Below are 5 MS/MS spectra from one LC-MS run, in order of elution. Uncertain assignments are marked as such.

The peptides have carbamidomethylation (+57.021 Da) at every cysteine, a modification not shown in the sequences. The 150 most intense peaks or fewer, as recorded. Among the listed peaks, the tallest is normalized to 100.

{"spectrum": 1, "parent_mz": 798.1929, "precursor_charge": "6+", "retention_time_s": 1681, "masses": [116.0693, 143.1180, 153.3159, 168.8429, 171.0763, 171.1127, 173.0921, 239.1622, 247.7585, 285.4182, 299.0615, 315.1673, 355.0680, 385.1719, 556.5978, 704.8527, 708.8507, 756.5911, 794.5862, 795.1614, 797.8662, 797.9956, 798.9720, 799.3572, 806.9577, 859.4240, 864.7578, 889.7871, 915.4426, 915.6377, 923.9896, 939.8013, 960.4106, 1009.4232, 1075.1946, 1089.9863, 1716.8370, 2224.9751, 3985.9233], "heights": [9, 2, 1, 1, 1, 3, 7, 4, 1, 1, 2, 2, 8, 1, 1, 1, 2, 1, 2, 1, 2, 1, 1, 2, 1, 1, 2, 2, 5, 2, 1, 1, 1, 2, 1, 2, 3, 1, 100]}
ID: no peptide assigned

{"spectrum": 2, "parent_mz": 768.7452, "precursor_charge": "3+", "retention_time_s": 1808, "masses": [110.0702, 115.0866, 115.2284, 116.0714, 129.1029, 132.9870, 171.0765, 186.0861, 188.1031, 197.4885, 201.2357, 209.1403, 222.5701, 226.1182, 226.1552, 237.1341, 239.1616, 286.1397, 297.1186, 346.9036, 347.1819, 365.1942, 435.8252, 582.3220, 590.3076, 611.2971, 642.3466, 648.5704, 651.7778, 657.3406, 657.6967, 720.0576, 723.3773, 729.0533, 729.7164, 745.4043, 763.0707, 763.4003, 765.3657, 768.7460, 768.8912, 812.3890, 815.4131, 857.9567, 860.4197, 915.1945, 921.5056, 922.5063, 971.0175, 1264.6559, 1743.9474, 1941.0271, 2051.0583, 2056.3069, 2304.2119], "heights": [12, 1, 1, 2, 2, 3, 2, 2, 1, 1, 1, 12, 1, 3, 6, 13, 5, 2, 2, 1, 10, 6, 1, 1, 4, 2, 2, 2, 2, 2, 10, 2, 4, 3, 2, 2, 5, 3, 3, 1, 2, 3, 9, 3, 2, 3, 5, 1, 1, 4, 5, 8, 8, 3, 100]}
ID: HVQPQPQPKPQVQLHVQSQT
Estimated probability: 0.90
Molecular formula: C101H162N32O30
Theoretical neutral mass: 2303.2135 Da
Precursor mass error: +0.1 ppm
Matched intensity: 67%
Protein: Zyxin (ZYX, Q15942)
Identified fragments: 1264.6559 is y11, 745.4043 is y13^2, 857.9567 is y15^2, 237.1341 is b2, 365.1942 is b3, 590.3076 is b5, 815.4131 is b7, 921.5056 is b16^2, 2051.0583 is y18-NH3, 347.1819 is b3-H2O, 209.1403 is a2, 763.0707 is parent-NH3^3, 768.7460 is parent^3, 2304.2119 is parent, 110.0702 is H immonium, 763.4003 is parent-NH3^3 isotope

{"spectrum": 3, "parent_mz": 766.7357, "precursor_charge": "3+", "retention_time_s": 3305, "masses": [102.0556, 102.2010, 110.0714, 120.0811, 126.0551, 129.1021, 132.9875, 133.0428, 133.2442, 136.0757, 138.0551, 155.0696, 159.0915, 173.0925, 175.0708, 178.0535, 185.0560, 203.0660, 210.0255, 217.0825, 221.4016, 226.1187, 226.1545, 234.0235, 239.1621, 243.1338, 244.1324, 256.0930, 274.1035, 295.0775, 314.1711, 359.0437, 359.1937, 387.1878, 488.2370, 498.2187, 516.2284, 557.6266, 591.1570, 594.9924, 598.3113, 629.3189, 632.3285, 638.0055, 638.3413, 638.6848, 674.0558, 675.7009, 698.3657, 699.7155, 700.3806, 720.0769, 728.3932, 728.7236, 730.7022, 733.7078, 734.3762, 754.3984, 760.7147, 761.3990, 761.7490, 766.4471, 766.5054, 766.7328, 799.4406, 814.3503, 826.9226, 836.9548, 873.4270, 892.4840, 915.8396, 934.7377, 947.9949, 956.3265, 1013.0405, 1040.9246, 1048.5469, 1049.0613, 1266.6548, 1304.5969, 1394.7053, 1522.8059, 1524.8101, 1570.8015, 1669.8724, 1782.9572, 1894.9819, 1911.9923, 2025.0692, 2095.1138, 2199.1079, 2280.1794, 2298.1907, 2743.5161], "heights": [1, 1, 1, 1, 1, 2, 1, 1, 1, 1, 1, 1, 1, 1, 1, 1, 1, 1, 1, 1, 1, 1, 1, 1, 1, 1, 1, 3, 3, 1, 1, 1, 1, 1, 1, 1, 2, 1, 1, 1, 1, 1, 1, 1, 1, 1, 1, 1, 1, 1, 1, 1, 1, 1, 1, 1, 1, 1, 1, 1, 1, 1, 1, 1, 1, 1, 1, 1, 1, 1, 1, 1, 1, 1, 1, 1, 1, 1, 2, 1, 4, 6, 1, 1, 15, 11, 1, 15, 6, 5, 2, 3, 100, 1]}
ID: DSALEIFKQASAFSRASQRSV
Estimated probability: 0.90
Molecular formula: C99H160N30O33
Theoretical neutral mass: 2297.1764 Da
Precursor mass error: +3.9 ppm
Matched intensity: 85%
Protein: Transforming growth factor-beta-induced protein ig-h3 (TGFBI, Q15582)
Identified fragments: 598.3113 is y11^2, 1266.6548 is y12, 1394.7053 is y13, 1522.8059 is y14, 1669.8724 is y15, 1782.9572 is y16, 1911.9923 is y17, 2025.0692 is y18, 1013.0405 is y18^2, 675.7009 is y18^3, 1048.5469 is y19^2, 728.3932 is y20^3, 203.0660 is b2, 274.1035 is b3, 387.1878 is b4, 516.2284 is b5, 629.3189 is b6, 826.9226 is y15-NH3^2, 1894.9819 is y17-NH3, 947.9949 is y17-NH3^2, 185.0560 is b2-H2O, 256.0930 is b3-H2O, 498.2187 is b5-H2O, 175.0708 is a2, 359.1937 is a4, 488.2370 is a5, 760.7147 is parent-H2O^3, 766.7328 is parent^3, 2298.1907 is parent, 314.1711 is ALE internal, 102.0556 is E immonium, 120.0811 is F immonium

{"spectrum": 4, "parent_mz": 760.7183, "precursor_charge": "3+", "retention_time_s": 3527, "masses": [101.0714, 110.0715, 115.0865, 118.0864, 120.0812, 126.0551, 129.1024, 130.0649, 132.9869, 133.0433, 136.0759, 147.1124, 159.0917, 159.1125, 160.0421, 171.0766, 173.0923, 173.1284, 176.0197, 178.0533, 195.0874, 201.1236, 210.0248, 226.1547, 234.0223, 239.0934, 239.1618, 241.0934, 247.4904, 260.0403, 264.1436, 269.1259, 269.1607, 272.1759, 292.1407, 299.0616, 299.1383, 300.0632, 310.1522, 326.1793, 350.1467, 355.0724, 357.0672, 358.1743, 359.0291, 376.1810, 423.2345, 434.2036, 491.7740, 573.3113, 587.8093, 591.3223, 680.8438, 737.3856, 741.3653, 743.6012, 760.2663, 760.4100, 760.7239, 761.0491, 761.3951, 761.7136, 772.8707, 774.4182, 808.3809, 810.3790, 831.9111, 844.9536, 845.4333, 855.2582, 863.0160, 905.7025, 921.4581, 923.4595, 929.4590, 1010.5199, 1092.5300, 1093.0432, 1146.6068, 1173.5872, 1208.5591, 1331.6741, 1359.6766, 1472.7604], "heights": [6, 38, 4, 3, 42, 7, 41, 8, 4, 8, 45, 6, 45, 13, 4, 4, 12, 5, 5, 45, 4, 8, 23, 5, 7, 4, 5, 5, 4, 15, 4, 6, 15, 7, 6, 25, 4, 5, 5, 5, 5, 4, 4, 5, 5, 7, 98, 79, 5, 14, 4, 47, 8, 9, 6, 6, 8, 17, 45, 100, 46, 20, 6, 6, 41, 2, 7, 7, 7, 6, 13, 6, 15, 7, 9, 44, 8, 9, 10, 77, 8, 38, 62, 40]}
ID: PPYPRSIAQYWLGCPAPGHL
Estimated probability: 0.90
Molecular formula: C107H154N28O26S
Theoretical neutral mass: 2279.1310 Da
Precursor mass error: +0.9 ppm
Matched intensity: 40%
Protein: Vitronectin (VTN, P04004)
Identified fragments: 269.1607 is y2, 326.1793 is y3, 423.2345 is y4, 591.3223 is y6, 376.1810 is y7^2, 808.3809 is y8, 921.4581 is y9, 358.1743 is b3, 1173.5872 is b10, 1359.6766 is b11, 1472.7604 is b12, 929.4590 is b16^2, 173.1284 is SI-CO internal, 195.0874 is GH internal, 201.1236 is SI internal, 292.1407 is PGH internal, 350.1467 is YW internal, 101.0714 is Q immonium, 110.0715 is H immonium, 133.0433 is C(cam) immonium, 136.0759 is Y immonium, 159.0917 is W immonium

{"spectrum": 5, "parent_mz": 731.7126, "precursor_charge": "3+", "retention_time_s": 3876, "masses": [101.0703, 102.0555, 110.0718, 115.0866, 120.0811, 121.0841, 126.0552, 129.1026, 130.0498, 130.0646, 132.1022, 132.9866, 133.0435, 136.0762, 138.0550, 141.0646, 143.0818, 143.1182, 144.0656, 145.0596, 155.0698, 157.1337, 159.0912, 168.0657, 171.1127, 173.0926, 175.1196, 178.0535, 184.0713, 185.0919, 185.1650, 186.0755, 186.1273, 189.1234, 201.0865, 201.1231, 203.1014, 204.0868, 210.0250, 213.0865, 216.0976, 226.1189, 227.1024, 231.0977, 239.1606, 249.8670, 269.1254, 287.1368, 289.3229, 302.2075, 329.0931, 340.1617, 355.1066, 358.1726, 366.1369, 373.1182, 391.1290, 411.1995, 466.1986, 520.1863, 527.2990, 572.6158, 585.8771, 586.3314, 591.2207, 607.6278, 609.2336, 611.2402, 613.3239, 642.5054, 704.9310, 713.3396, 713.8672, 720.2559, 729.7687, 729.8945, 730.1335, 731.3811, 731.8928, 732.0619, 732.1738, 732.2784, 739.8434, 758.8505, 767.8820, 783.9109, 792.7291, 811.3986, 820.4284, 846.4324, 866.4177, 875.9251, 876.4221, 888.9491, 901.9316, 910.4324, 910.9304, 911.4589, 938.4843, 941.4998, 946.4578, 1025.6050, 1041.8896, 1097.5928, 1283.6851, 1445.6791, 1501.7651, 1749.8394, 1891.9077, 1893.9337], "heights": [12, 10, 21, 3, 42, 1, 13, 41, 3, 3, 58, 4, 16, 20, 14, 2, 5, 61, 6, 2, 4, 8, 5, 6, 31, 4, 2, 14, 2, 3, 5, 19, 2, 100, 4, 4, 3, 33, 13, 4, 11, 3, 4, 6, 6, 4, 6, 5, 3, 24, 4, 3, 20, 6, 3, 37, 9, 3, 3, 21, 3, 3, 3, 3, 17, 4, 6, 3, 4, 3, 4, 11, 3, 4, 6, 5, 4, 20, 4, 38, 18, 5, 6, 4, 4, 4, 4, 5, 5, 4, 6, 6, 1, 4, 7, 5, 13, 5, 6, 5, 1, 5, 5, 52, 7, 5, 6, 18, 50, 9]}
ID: ETCFAEEGKKLVAASQAALGL
Estimated probability: 0.99
Molecular formula: C95H157N25O32S
Theoretical neutral mass: 2192.1147 Da
Precursor mass error: +0.6 ppm
Matched intensity: 41%
Protein: Albumin (ALB, P02768)
Identified fragments: 132.1022 is y1, 189.1234 is y2, 302.2075 is y3, 231.0977 is b2, 391.1290 is b3, 609.2336 is b5, 767.8820 is b14^2, 811.3986 is b15^2, 1749.8394 is b16, 1891.9077 is b18, 946.4578 is b18^2, 171.1127 is y2-H2O, 213.0865 is b2-H2O, 373.1182 is b3-H2O, 520.1863 is b4-H2O, 591.2207 is b5-H2O, 866.4177 is b16-H2O^2, 102.0555 is a1, 203.1014 is a2, 269.1254 is ASQ-H2O internal, 287.1368 is ASQ internal, 358.1726 is AASQ internal, 101.0703 is Q immonium, 120.0811 is F immonium, 133.0435 is C(cam) immonium, 121.0841 is F immonium isotope

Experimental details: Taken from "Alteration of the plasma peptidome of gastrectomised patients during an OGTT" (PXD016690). Organism(s): Homo sapiens. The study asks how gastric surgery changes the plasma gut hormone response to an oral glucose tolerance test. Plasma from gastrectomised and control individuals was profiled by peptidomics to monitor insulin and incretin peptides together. Protease: none. The instrument was Q Exactive.